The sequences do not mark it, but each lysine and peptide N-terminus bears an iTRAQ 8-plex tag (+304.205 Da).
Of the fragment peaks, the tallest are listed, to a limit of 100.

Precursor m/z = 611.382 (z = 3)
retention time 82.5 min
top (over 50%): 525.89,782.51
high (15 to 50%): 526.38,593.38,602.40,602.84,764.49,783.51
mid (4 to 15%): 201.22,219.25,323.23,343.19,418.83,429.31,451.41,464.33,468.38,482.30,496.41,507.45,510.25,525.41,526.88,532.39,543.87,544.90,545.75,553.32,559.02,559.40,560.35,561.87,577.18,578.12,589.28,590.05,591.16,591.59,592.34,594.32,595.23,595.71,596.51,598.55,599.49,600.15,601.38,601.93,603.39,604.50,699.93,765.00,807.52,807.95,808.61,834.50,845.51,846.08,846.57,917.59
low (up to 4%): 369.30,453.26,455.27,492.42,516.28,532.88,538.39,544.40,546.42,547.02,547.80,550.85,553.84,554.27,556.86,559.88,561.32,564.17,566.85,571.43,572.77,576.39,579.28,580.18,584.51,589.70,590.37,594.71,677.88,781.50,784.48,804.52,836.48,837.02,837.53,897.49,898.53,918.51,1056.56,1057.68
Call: KVVDPFSK
Est. probability: 99%
Modifications: only the fixed ones
Monoisotopic mass: 1831.1335 Da
Cleavages seen: 5 of 7
Measured neutral mass: 1831.124 Da
Explained peaks: 343.19 (y3++), 451.41 (y1+), 525.89 (b4++), 538.39 (y2+), 764.49 (y4-H2O+), 782.51 (y4+), 783.51 (y4+ iso1), 897.49 (y5+)

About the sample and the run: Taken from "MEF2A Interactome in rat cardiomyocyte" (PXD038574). Taxonomy: Rattus norvegicus. Experimental condition: strain: Sprague Dawley; material: primary neonatal cardiomyocytes; treatment: anti-Flag immunoprecipitation; medium: DMEM/F12 with 10% fetal bovine serum; mixed conditions: 3 Flag-MEF2A transfected and 3 non-transfected control IPs. Digestion protease: trypsin. Measured on Orbitrap Fusion (CID). Fragment tolerance: 0.5 m/z.